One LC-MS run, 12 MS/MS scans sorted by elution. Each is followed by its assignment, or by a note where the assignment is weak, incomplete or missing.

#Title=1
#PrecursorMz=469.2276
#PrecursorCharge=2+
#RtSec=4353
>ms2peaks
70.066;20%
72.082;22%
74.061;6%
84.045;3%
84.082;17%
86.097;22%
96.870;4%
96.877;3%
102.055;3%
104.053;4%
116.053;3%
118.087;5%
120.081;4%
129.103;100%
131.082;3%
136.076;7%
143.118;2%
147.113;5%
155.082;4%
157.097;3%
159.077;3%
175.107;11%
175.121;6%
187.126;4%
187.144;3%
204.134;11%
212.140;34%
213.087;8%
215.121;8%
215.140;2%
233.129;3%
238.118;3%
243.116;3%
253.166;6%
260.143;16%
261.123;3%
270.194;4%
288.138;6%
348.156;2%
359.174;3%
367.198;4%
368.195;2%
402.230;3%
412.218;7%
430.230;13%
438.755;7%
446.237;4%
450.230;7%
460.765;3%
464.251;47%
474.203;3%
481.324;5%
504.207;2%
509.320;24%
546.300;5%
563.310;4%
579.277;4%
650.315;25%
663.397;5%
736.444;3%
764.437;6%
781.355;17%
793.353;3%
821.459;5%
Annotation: 129.10 a_1, 464.25 y_4, 650.32 y_6, 72.08 Imm-V, 70.07 Imm-P, 84.08 Imm-K-NH3, 781.36 y_7, 260.14 a_2, 204.13 y_2, 213.09 int DP, 136.08 Imm-Y, 288.14 b_2, 147.11 y_1, 104.05 Imm-M, 579.28 y_5, 367.20 y_3, 446.24 y_4-H2O, 233.13 int PY-CO, 261.12 int PY, 359.17 b_3, 474.20 b_4, 157.10 b_1
ID: [Carbamidomethyl]-VMADPYGK
How sure: 90%
Not ruled out: nothing close
Molecular formula: C41H64N10O13S | Precursor neutral mass: 936.441 Da

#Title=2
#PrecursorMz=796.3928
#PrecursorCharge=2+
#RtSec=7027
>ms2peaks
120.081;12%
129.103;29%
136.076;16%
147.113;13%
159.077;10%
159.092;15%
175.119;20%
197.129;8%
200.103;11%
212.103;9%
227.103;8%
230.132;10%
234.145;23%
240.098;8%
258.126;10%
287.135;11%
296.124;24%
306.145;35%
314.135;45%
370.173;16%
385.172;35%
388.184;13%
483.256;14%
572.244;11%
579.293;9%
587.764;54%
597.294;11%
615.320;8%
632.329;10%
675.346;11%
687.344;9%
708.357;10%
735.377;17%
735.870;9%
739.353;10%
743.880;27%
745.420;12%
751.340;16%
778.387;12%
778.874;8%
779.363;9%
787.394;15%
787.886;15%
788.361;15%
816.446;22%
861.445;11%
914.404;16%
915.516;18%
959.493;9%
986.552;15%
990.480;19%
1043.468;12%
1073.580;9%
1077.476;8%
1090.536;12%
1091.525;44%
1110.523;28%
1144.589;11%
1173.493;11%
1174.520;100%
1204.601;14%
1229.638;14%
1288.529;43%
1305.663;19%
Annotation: 1174.52 b_11, 1091.53 y_10, 129.10 y_1-H2O, 743.88 y_14-H2O++, 234.15 y_2, 990.48 y_9, 1305.66 y_12, 370.17 b_4-H2O, 787.39 prec-H2O++, 787.89 prec-NH3++, 1204.60 y_11, 483.26 b_5-H2O, 147.11 y_1, 388.18 b_4, 287.14 b_3, 159.08 b_2, 708.36 y_13-H2O++
ID: SAQTLTEDQ[Deamidated]QAALSK
How sure: 40%
Not ruled out: SAQTLTEDQQ[Deamidated]AALSK (prob. 40%)
Precursor neutral mass: 1590.771 Da

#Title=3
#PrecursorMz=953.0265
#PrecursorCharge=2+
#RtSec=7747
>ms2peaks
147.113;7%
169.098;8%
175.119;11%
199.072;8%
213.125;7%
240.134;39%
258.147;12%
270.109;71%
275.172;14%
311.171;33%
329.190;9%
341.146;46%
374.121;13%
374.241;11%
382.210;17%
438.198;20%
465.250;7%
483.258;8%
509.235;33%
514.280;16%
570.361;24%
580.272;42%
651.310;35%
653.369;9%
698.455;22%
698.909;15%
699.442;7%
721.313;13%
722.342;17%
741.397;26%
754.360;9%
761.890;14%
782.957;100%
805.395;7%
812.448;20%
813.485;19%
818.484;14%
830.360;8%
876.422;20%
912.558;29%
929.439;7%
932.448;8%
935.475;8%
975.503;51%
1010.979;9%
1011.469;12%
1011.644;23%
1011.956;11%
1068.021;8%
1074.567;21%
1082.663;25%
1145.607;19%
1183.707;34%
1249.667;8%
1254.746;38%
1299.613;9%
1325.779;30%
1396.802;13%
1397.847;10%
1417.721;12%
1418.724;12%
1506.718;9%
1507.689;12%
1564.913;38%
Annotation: 782.96 y_16++, 270.11 b_3, 341.15 b_4, 580.27 b_7, 240.13 int AAP, 1254.75 y_12, 1564.91 y_16, 651.31 b_8, 1183.71 y_11, 311.17 int AAPA, 509.24 b_6, 1325.78 y_13, 912.56 y_8, 1082.66 y_10, 570.36 y_5, 698.46 y_6, 1074.57 b_13-H2O, 438.20 b_5, 876.42 b_11-H2O, 813.49 y_7, 382.21 int PAAAA, 722.34 b_9, 698.91 y_14++, 818.48 y_17++, 275.17 y_2, 1396.80 y_14, 258.15 y_2-NH3, 374.24 y_3, 199.07 b_2, 483.26 int PAAAAT, 169.10 int AP, 147.11 y_1
ID: TN[Ammonia-loss]AAPAAAATAVVDKPVVQK
How sure: 70%
Not ruled out: nothing close
Precursor neutral mass: 1904.038 Da

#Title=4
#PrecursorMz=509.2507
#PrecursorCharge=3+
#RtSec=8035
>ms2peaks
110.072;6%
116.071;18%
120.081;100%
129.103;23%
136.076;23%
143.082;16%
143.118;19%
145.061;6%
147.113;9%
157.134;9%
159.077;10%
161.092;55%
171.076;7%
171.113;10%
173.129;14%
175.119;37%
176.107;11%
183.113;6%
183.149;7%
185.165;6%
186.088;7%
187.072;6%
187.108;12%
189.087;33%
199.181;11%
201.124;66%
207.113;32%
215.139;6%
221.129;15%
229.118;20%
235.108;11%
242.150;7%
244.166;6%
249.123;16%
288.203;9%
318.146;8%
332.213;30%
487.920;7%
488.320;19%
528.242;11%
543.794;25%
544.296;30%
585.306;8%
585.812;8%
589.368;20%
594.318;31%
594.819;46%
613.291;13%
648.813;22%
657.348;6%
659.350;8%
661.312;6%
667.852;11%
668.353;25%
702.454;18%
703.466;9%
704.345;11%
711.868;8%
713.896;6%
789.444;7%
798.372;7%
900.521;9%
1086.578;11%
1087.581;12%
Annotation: 201.12 a_2, 175.12 y_1, 648.81 y_12++, 229.12 b_2, 613.29 y_11++, 528.24 y_9++, 798.37 y_6, 661.31 y_5, 110.07 Imm-H
ID: DLAGLADAHEELDR isolated at M+1
How sure: 85%
Not ruled out: nothing close
Molecular formula: C63H101N19O25 | Precursor neutral mass: 1524.730 Da (M+1 peak)

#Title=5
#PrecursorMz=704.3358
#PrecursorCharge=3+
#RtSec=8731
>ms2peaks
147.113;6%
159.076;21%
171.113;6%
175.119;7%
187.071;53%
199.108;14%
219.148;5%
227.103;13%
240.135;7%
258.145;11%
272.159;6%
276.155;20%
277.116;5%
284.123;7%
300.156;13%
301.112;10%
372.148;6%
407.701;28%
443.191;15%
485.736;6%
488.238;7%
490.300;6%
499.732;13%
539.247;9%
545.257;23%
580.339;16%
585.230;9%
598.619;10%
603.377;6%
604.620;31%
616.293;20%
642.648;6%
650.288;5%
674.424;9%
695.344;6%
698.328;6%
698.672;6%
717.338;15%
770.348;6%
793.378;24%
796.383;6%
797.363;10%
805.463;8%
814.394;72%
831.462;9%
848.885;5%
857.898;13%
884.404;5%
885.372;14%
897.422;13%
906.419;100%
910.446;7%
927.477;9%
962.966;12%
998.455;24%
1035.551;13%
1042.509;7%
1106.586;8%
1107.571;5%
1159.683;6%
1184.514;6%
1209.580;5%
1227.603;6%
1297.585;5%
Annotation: 906.42 y_16++, 814.39 y_8, 187.07 b_2, 604.62 y_16+++, 407.70 y_8++, 793.38 y_14++, 545.26 y_5, 159.08 a_2, 276.16 y_2, 616.29 y_6, 717.34 y_7, 199.11 int PT, 227.10 int PE, 300.16 b_3, 897.42 y_16-H2O++, 857.90 y_15++, 962.97 y_17++, 258.15 y_2-H2O, 797.36 y_8-NH3, 585.23 int PEGWD, 927.48 y_9, 539.25 int PTAGPD, 1042.51 y_10, 488.24 y_4, 284.12 int PEG, 910.45 y_9-NH3, 796.38 y_8-H2O, 770.35 int PEGWDK[Carbamidomethyl], 147.11 y_1, 171.11 int PT-CO, 1184.51 b_10, 698.33 prec-H2O+++, 272.16 a_3, 848.89 y_15-H2O++
ID: GELPEGWDK[Carbamidomethyl]DLPTAGPDEK
How sure: 65%
Not ruled out: GELPEGWD[Carbamidomethyl]KDLPTAGPDEK (prob. 10%)
Precursor neutral mass: 2109.986 Da

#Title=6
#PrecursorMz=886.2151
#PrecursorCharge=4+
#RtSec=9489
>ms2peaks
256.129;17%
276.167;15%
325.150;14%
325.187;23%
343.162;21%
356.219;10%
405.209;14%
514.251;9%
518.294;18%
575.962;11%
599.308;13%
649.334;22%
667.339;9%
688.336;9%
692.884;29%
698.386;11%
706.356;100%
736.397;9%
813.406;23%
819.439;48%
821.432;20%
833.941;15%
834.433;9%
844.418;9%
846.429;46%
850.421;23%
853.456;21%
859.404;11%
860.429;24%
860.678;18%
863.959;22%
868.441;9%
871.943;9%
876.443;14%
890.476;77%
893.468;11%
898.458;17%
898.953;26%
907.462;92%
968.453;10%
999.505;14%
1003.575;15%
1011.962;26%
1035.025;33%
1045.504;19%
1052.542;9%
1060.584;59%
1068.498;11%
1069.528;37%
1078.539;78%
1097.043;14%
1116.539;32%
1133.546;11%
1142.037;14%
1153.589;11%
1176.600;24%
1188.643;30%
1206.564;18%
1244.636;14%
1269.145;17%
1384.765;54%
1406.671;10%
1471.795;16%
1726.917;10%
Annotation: 706.36 y_6, 907.46 b_21++, 1078.54 b_25++, 890.48 y_8, 1060.58 y_10, 1384.77 y_13, 819.44 y_7, 846.43 b_29+++, 1069.53 b_25-H2O++, 1035.03 b_24++, 1116.54 b_14, 1188.64 y_11, 692.88 y_13++, 898.95 b_21-NH3++, 1176.60 b_27++, 325.19 int PVQ, 863.96 y_17++, 649.33 y_5, 343.16 int P[Oxidation]AAS, 1045.50 b_13, 518.29 y_4, 1269.15 b_29++, 256.13 int AP[Oxidation]A, 898.46 b_21-H2O++, 1471.80 y_14, 276.17 y_2, 405.21 y_3, 999.51 b_23++, 1244.64 b_15, 859.40 b_11, 1726.92 y_17, 871.94 b_20++, 514.25 b_13-H2O++, 736.40 y_14++, 688.34 b_8
ID: RSAASGSAGGGSVAKPVSNTAP[Oxidation]AASPVQGIALGMIETR isolated at M+2
How sure: 99%
Not ruled out: nothing close
Molecular formula: C147H251N47O52S | Precursor neutral mass: 3540.831 Da (M+2 peak)

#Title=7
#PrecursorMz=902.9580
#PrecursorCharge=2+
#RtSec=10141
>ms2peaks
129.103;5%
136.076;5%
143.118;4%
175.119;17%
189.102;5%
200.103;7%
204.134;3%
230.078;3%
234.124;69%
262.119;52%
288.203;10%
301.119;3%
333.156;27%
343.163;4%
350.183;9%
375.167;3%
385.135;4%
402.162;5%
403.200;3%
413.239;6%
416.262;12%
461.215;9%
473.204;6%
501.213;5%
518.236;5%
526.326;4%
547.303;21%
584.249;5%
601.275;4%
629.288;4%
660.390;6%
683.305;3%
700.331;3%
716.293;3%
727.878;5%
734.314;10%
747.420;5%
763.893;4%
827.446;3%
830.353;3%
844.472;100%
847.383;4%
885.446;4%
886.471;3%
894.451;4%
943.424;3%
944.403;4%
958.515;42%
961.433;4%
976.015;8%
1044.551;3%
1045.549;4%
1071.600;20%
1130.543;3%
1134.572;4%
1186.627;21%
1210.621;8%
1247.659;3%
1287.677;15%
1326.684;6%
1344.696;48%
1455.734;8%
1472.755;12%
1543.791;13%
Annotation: 844.47 y_7, 234.12 a_2, 262.12 b_2, 1344.70 y_12, 958.52 y_8, 333.16 b_3, 1186.63 y_10, 547.30 y_4, 1071.60 y_9, 175.12 y_1, 1287.68 y_11, 1543.79 y_14, 1472.76 y_13, 416.26 y_3, 734.31 b_7, 288.20 y_2, 461.22 b_4, 1455.73 y_13-NH3, 200.10 int AQ, 660.39 y_5, 1326.68 y_12-H2O, 747.42 y_6, 518.24 b_5, 501.21 b_5-NH3, 727.88 y_13-H2O++, 402.16 int QGTD, 601.28 b_6-H2O, 961.43 b_9, 763.89 y_14-NH3++, 944.40 b_9-NH3, 343.16 int DLN, 894.45 prec-NH3++, 943.42 b_9-H2O, 827.45 y_7-NH3
ID: [Carbamidomethyl]-GFAQGTDLNPSLMQIR
How sure: 55%
Not ruled out: nothing close
Precursor neutral mass: 1803.901 Da

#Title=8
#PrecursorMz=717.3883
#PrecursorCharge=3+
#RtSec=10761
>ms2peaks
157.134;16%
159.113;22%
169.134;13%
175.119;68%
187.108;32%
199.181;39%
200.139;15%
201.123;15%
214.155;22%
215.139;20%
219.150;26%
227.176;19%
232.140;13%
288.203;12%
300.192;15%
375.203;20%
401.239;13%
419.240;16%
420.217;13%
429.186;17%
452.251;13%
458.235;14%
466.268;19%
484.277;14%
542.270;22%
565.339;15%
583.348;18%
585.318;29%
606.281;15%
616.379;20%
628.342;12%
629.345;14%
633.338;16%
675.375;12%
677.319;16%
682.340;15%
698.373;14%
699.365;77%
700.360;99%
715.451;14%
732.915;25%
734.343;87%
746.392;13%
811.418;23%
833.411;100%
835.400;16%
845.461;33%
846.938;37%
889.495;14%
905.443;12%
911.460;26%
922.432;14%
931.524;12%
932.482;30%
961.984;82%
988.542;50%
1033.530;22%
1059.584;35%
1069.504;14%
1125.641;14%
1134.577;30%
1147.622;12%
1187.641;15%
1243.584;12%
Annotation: 961.98 y_16++, 175.12 y_1, 199.18 a_2, 846.94 y_14++, 1059.58 y_9, 911.46 y_15++, 811.42 y_13++, 227.18 b_2, 419.24 y_3
ID: LLTEAYENRDEVALIPFR isolated at M+1
How sure: 85%
Not ruled out: nothing close
Molecular formula: C97H153N25O30 | Precursor neutral mass: 2149.143 Da (M+1 peak)

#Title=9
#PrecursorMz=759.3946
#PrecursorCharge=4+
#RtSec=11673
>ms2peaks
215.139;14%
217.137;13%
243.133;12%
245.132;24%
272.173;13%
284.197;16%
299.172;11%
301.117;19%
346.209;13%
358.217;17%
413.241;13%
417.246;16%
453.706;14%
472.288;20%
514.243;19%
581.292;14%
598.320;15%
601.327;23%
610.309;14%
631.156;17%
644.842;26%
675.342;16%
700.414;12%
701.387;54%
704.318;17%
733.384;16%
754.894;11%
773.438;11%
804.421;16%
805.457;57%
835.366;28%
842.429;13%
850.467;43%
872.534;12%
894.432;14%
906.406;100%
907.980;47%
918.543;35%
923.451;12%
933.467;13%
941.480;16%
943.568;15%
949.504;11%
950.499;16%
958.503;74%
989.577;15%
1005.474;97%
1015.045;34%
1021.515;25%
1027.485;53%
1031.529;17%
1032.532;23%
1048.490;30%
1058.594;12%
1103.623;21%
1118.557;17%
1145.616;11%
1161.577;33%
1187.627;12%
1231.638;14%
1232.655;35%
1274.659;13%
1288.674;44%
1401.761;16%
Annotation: 906.41 b_8, 1005.47 b_9, 958.50 y_18++, 701.39 y_13++, 907.98 y_17++, 1288.67 y_12, 850.47 y_16++, 1015.05 y_19++, 835.37 b_7, 644.84 y_12++, 472.29 y_9++, 301.12 int N[Deamidated]GQ, 1118.56 b_10, 941.48 b_9-CH4SO, 284.20 int AVL, 1401.76 y_13, 943.57 y_9, 215.14 int LT, 610.31 b_11++, 453.71 b_8++, 1058.59 y_10, 243.13 int LE, 1187.63 y_11, 872.53 y_8, 754.89 prec-NH3++++, 949.50 y_18-H2O++, 299.17 int GQL
ID: KAM[Oxidation]LEDMAVLTN[Deamidated]GQLITEDAGLKLENAK isolated at M+1
How sure: 90%
Not ruled out: nothing close
Molecular formula: C129H221N33O46S2 | Precursor neutral mass: 3033.549 Da (M+1 peak)

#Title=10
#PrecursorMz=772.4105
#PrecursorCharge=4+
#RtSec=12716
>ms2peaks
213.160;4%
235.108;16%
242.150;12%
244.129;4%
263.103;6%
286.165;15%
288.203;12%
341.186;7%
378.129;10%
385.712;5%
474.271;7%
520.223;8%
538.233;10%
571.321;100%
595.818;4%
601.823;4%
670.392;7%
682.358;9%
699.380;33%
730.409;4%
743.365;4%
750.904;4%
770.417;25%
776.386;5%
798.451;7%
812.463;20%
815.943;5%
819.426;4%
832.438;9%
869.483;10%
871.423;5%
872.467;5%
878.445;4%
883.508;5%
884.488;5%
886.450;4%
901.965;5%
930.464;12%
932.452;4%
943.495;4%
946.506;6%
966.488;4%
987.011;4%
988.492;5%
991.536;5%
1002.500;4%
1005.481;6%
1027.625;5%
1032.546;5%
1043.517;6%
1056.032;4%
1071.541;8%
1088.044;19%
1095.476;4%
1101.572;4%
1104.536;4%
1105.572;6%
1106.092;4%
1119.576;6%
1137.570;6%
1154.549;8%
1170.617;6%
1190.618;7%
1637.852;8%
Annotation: 571.32 y_5, 699.38 y_6, 812.46 y_7, 1088.04 b_20++, 286.17 y_5++, 242.15 int LQ, 930.46 b_17++, 288.20 y_2, 538.23 b_5, 682.36 y_6-NH3, 520.22 b_5-H2O, 474.27 y_4, 341.19 y_6-H2O++, 1005.48 b_9, 1137.57 b_21++, 901.97 b_16++, 991.54 y_18++, 987.01 b_18++, 244.13 b_3, 1104.54 b_10, 213.16 int VL
ID: TAAFM[Oxidation]PLQEVSINRVEGLSDVLQPGEIR isolated at M+1
How sure: 99%
Not ruled out: nothing close
Molecular formula: C134H221N37O44S | Precursor neutral mass: 3085.613 Da (M+1 peak)

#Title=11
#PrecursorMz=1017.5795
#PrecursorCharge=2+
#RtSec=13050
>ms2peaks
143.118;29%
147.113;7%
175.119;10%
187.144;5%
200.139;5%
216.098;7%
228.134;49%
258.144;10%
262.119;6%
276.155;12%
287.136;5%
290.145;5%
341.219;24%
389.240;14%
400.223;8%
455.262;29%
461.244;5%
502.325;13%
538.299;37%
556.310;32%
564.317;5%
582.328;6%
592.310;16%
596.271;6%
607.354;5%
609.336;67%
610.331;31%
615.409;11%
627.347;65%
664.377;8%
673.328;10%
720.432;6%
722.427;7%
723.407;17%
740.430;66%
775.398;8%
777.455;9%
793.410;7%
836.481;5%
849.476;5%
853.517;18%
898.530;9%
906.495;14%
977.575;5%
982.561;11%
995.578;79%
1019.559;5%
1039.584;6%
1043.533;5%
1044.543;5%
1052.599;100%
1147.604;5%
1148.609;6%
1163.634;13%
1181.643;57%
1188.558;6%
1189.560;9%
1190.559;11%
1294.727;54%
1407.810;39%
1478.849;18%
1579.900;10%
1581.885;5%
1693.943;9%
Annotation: 1052.60 y_10, 995.58 y_9, 609.34 b_6-H2O, 740.43 b_7, 627.35 b_6, 1181.64 y_11, 1294.73 y_12, 228.13 b_2, 1407.81 y_13, 538.30 b_5-H2O, 556.31 b_5, 455.26 b_4, 143.12 a_1, 341.22 b_3, 1478.85 y_14, 853.52 b_8, 723.41 b_7-NH3, 389.24 y_3, 1163.63 y_11-H2O, 502.33 y_4, 276.16 y_2, 615.41 y_5, 982.56 b_9, 1579.90 y_15, 258.14 y_2-H2O, 898.53 y_8, 1693.94 y_16, 400.22 int LNTA, 147.11 y_1, 216.10 int NT, 722.43 b_7-H2O, 1039.58 b_10, 200.14 a_2, 977.58 y_9-H2O, 836.48 b_8-NH3, 287.14 int NTA
ID: [Carbamidomethyl]-IGLNTALLEGPPGELLIEK
How sure: 55%
Not ruled out: nothing close
Precursor neutral mass: 2033.144 Da

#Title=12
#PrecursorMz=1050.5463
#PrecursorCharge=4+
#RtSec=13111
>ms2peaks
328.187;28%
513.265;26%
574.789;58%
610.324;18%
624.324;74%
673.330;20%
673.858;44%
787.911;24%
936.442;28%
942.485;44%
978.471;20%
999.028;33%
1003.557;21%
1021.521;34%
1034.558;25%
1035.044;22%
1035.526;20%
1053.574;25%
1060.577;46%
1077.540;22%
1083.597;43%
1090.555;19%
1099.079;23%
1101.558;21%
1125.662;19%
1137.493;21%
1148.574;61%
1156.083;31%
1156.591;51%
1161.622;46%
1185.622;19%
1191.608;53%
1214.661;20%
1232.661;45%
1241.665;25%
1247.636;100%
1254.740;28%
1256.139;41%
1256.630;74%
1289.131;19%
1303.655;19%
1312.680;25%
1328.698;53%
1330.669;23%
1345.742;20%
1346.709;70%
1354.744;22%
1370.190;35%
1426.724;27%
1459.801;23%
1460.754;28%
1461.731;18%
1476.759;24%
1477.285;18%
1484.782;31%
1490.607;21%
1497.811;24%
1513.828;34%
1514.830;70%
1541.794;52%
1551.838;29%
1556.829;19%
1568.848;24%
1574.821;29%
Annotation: 1247.64 b_12, 1256.63 y_24++ isotope, 624.32 b_12++, 1346.71 b_13, 1148.57 b_11, 574.79 b_11++, 1328.70 y_12, 1191.61 y_23++, 1156.59 y_22++ isotope, 942.49 y_18++, 673.86 b_13++, 1083.60 y_9, 1256.14 y_24++, 1370.19 y_26++, 999.03 y_19++, 1156.08 y_22++, 1484.78 y_14, 1574.82 b_15, 328.19 int VID, 1426.72 y_27++, 1312.68 y_25++, 1034.56 y_20++, 1241.67 y_11, 787.91 b_15++, 1459.80 b_14, 1077.54 b_10, 1101.56 b_21++, 1303.66 y_25-H2O++
ID: VINELDGHAQAVVIDIEADQAIAEQAGVSGTPTVQLFHNK isolated at M+1
How sure: 90%
Not ruled out: nothing close
Molecular formula: C183H293N51O62 | Precursor neutral mass: 4198.156 Da (M+1 peak)

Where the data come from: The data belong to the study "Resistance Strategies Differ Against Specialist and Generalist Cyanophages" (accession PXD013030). The sample: organism: Synechococcus; treatment: cyanophage infection. Enzyme used for proteolysis: trypsin. The spectra come from Q Exactive, and fragmentation was by HCD.